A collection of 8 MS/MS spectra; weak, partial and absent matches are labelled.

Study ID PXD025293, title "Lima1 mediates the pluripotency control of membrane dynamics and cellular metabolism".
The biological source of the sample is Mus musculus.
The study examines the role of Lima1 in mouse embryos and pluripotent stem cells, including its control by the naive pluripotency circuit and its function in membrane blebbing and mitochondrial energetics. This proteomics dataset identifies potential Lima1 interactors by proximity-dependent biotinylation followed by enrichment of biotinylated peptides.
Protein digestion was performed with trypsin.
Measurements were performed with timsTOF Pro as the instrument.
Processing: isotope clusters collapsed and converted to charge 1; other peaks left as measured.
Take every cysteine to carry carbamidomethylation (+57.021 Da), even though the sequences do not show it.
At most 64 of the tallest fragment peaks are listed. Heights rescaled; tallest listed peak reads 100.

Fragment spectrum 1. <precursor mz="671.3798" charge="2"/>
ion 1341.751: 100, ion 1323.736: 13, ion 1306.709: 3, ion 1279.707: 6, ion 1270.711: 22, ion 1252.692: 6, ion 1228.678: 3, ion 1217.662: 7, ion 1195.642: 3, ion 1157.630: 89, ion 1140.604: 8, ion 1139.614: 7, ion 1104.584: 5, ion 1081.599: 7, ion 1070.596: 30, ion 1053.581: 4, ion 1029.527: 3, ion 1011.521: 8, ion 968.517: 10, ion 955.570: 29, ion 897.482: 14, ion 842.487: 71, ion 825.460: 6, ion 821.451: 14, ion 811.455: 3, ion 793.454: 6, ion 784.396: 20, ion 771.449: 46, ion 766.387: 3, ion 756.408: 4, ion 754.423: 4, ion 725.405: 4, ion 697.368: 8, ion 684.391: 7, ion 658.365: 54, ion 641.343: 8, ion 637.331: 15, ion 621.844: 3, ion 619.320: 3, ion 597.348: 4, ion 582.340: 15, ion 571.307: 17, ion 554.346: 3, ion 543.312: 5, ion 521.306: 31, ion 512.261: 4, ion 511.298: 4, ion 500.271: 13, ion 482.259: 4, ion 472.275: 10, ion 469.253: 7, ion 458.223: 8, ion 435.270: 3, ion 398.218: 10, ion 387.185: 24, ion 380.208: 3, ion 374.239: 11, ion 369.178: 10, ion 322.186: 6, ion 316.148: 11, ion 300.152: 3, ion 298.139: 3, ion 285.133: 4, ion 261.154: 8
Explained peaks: y2 +NK at 261.154, y3 +L at 374.239, y4 +F at 521.306, y5 +H at 658.365, y6 +L at 771.449, y7 +A at 842.487, y8 +L at 955.570, y9 +D at 1070.596, y10 +S at 1157.630, y11 +L at 1270.711, b4 at 387.185, b5 +L at 500.271, b6 +A at 571.307, b7 +L at 684.391, b8 +H at 821.451, b9 +F at 968.517, b10 +L at 1081.599, b11 +N at 1195.642, y5-NH3 at 641.343, y6-NH3 at 754.423, y7-NH3 at 825.460, y10-H2O at 1139.614, y10-NH3 at 1140.604, y11-H2O at 1252.692, b4-H2O at 369.178, b5-H2O at 482.259, a5 at 472.275, a6 at 543.312, a8 at 793.454, precursor at 1341.751, internal HF at 285.133, internal LSD-H2O at 298.139, internal DLA at 300.152, internal LSD at 316.148, internal ALH at 322.186, internal LHF at 398.218, internal LALH at 435.270, internal ALHF at 469.253, internal LHFL at 511.298, internal HFLN at 512.261
Best hit: ALSDLALHFLNK
ID confidence: confident
Also possible: -
PTMs: none | Molecular formula: C62H100N16O17 | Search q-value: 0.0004

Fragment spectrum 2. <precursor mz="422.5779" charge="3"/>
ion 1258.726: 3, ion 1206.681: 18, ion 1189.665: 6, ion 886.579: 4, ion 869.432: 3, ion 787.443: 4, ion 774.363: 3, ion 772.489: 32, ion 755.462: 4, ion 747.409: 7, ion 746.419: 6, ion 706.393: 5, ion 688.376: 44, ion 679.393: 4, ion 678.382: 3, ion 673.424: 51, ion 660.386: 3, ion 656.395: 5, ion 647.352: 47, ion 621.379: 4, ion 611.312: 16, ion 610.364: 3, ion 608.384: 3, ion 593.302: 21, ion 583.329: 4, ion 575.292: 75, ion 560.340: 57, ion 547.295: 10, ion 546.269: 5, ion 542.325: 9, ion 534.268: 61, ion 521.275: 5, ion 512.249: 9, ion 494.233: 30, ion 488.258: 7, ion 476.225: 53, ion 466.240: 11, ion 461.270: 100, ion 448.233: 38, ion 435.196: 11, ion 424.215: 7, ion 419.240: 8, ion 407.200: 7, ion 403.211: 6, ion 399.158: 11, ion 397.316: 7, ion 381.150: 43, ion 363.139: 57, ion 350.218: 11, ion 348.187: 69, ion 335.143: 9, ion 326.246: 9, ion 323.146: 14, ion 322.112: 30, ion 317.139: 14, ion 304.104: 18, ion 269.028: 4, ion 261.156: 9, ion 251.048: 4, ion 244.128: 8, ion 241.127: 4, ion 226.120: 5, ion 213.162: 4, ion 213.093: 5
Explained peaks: y2 +NK at 261.156, y3 +S at 348.187, y4 +I at 461.270, y5 +V at 560.340, y6 +L at 673.424, y7 +V at 772.489, b4 at 381.150, b5 +I at 494.233, b6 +V at 593.302, b7 +L at 706.393, y2-NH3 at 244.128, y5-H2O at 542.325, y6-NH3 at 656.395, y7-NH3 at 755.462, b4-H2O at 363.139, b5-H2O at 476.225, b6-H2O at 575.292, b7-H2O at 688.376, b8-H2O at 787.443, a5 at 466.240, internal HIV at 350.218
Best hit: S[Dehydrated]SSHIVLVISNK
ID confidence: doubtful
Also possible: SS[Dehydrated]SHIVLVISNK [doubtful]; SSS[Dehydrated]HIVLVISNK [doubtful]

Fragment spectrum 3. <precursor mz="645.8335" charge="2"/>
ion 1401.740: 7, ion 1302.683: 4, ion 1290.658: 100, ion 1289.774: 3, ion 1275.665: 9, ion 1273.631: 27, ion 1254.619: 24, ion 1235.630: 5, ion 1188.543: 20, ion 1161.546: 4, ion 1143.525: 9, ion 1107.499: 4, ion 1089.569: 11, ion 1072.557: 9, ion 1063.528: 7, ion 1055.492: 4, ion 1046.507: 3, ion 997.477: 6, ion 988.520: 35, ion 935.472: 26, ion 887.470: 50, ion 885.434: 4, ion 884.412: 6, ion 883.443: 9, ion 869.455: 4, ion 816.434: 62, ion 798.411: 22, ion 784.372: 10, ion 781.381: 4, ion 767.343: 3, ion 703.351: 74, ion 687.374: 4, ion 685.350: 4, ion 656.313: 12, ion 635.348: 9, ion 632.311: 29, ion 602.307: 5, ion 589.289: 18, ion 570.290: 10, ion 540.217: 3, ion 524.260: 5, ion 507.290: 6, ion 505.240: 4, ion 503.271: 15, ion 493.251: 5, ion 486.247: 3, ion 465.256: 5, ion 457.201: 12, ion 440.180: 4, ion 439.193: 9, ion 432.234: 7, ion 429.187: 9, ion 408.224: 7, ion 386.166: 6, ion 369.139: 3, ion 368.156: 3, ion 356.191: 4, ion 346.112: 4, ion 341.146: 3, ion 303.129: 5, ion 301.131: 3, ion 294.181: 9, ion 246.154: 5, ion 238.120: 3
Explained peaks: y2 +FK at 294.181, y3 +N at 408.224, y4 +V at 507.290, y5 +Q at 635.348, y6 +Y at 798.411, y7 +H at 935.472, y8 +Q at 1063.528, y9++ +N at 589.289, b3 +LNQ at 356.191, b4 +H at 493.251, b5 +Y at 656.313, b6 +Q at 784.372, b7 +V at 883.443, b8 +N at 997.477, y6-NH3 at 781.381, y8-NH3 at 1046.507, b6-NH3 at 767.343, a4 at 465.256, precursor at 1290.658, internal QHY at 429.187, internal YQVN at 505.240
Best hit: LNQHYQVNFK
ID confidence: confident
Also possible: -
PTMs: none | Molecular formula: C59H87N17O16 | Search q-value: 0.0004

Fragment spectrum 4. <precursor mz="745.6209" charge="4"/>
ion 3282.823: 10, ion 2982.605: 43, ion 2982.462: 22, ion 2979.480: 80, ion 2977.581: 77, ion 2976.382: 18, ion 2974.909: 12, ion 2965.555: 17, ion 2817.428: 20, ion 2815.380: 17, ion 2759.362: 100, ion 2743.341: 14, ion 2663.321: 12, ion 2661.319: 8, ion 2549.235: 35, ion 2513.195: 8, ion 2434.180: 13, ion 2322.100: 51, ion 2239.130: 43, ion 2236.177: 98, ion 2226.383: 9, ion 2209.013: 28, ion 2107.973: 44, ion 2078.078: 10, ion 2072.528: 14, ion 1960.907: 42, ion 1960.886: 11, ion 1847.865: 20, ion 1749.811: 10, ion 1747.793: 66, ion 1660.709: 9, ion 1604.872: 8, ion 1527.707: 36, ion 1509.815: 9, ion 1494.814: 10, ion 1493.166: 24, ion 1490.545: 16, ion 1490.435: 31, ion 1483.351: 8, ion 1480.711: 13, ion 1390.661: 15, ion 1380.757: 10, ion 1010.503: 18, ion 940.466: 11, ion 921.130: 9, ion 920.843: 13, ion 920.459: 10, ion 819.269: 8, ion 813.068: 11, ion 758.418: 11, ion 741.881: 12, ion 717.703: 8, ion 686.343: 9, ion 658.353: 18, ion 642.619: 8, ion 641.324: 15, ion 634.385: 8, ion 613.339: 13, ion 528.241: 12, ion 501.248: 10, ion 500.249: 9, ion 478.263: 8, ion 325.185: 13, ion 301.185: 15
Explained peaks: y3 +PGK at 301.185, y7 at 758.418, y9 +HD at 1010.503, y12 +NEH at 1390.661, y13 +H at 1527.707, y15 +GY at 1747.793, y17 +NV at 1960.907, y18 +F at 2107.973, y19 +T at 2209.013, y20 +L at 2322.100, y22 +NL at 2549.235, y24 +PL at 2759.362, y24+++ at 920.459, b6 at 658.353, b5-NH3 at 528.241, b6-NH3 at 641.324, internal PLN at 325.185
Best hit: YGPLNLLTFNVGYHNEHHDFPNVPGK
ID confidence: fairly confident
Also possible: -
PTMs: none | Molecular formula: C138H195N37O38 | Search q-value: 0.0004

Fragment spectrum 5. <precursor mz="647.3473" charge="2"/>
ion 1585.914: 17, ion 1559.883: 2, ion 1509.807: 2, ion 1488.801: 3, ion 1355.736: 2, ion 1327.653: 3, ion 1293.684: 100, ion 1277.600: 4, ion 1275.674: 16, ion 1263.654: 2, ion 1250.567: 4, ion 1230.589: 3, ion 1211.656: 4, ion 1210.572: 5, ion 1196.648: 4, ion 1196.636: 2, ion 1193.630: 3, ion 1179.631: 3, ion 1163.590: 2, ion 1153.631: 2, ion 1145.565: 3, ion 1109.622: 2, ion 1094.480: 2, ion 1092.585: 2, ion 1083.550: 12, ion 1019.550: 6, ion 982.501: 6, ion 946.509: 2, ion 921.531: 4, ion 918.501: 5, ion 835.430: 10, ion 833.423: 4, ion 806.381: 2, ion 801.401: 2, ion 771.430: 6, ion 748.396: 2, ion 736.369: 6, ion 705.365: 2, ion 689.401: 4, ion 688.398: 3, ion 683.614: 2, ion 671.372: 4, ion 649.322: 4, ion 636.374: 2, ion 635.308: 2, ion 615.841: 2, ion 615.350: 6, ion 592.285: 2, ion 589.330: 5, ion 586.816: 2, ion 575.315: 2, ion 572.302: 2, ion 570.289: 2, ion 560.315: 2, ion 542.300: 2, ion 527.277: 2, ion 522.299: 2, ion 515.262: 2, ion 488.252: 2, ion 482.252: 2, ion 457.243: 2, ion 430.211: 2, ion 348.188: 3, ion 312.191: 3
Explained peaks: y3 +SNK at 348.188, y5 +QL at 589.330, y6 +V at 688.398, y7 +M[Oxidation] at 835.430, y8 +F at 982.501, y9 +T at 1083.550, y10 +L at 1196.636, b3 +PLT at 312.191, b6 +FM[Oxidation]V at 705.365, b7 +Q at 833.423, b8 +L at 946.509, y5-NH3 at 572.302, y6-NH3 at 671.372, y8-CH4SO at 918.501, y9-CH4SO at 1019.550, b5-CH4SO at 542.300, precursor-CH4SO++ at 615.350, precursor at 1293.684
Best hit: PLTFM[Oxidation]VQLSNK
ID confidence: confident
Also possible: -
PTMs: oxidation on M5 | Molecular formula: C58H96N14O17S | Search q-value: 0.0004

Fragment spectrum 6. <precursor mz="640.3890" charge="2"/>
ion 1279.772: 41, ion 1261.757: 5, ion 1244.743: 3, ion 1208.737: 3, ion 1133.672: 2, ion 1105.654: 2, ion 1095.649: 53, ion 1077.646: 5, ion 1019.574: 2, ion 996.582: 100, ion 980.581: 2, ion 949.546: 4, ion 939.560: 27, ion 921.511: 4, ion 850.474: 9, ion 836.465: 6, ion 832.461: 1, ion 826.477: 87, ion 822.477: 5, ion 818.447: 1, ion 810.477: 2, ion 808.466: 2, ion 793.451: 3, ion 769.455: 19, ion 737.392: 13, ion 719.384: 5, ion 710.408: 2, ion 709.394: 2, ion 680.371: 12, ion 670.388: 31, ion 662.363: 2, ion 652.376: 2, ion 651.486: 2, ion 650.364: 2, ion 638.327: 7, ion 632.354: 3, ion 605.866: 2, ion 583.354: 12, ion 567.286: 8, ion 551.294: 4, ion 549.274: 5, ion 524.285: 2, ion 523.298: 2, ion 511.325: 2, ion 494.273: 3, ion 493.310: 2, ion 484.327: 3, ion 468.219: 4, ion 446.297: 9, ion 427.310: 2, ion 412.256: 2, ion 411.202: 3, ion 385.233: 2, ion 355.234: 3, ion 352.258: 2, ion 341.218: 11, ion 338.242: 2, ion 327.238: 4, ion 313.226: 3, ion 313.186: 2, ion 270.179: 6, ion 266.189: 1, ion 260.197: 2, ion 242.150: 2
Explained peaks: y2 +LK at 260.197, y4 +SV at 446.297, y5 +H at 583.354, y6 +S at 670.388, y7 +V at 769.455, y7++ at 385.233, y8 +G at 826.477, y9 +L at 939.560, y10 +G at 996.582, y11 +V at 1095.649, y12 +L at 1208.737, b4 at 341.218, b6 +LG at 511.325, b10 at 921.511, b12 +VL at 1133.672, y6-H2O at 652.376, y8-H2O at 808.466, y11-H2O at 1077.646, b3-H2O at 266.189, b6-H2O at 493.310, a4 at 313.226, precursor at 1279.772, internal LVG at 270.179, internal VSHS at 411.202
Best hit: ALVGLGVSHSVLK
ID confidence: confident
Also possible: -
PTMs: none | Molecular formula: C58H102N16O16 | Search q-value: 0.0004

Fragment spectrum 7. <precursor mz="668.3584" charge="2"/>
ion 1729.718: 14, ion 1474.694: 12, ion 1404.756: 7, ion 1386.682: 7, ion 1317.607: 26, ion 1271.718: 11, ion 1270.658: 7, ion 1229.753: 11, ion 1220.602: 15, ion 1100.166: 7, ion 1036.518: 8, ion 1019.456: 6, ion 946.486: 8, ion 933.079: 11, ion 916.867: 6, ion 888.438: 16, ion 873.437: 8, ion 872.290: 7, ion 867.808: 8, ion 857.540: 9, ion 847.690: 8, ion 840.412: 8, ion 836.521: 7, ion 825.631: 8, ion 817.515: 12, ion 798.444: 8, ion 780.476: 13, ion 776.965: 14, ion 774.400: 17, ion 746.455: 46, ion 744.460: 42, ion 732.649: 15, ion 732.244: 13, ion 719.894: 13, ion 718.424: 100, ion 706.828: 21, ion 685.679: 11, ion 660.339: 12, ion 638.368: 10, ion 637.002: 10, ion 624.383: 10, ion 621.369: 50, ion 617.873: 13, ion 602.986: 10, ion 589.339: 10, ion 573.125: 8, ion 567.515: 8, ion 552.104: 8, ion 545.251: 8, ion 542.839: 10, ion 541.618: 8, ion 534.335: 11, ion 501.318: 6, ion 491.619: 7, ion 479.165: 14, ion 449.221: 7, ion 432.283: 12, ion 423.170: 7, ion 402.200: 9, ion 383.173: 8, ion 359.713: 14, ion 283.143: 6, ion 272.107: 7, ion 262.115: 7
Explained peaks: y4 at 432.283, y8 at 744.460, y9 +I at 857.540, b2 +FN at 262.115, b4 +CG at 479.165
Best hit: FNCGIGAALVVSK
ID confidence: leaning
Also possible: -

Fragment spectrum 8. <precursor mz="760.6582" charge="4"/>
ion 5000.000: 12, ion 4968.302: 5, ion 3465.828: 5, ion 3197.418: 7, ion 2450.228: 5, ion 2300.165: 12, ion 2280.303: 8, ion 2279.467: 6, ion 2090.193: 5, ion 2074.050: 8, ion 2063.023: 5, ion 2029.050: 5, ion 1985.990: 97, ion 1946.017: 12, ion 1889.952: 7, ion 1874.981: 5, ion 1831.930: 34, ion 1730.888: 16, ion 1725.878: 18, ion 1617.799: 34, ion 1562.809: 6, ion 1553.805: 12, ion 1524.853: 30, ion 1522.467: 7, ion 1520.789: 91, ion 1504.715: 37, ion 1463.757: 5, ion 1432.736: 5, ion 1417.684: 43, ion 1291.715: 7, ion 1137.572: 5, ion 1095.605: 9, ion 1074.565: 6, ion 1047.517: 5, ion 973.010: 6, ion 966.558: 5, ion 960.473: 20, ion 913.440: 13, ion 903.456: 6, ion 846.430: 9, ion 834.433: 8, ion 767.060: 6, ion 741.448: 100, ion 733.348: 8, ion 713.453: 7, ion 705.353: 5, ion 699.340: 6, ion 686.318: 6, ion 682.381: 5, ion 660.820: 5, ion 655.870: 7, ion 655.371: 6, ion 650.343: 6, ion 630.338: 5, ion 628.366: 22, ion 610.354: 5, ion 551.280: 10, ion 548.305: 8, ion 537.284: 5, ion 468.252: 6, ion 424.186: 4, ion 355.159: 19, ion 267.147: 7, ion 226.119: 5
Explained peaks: y5 at 650.343, y8 +HM[Oxidation]L at 1047.517, y10++ +CL at 660.820, y11 +P at 1417.684, y12 +S at 1504.715, y13 +L at 1617.799, y14 +L at 1730.888, y15 +T at 1831.930, y16++ +I at 973.010, y17 +E at 2074.050, y19+++ +PQ at 767.060, b6 at 628.366, b7 +I at 741.448, b9 +PQ at 966.558, b10 +E at 1095.605, b10++ at 548.305, b12++ +IT at 655.371, y13-CH4SO at 1553.805, b6-H2O at 610.354, b12-H2O at 1291.715, a7 at 713.453, internal PQ at 226.119, internal PQE at 355.159, b12++ isotope at 655.870
Best hit: KGELSIIPQEITLLSPCLHM[Oxidation]LPHLHF
ID confidence: fairly confident
Also possible: -
PTMs: oxidation on M20 | Molecular formula: C139H223N35O37S2 | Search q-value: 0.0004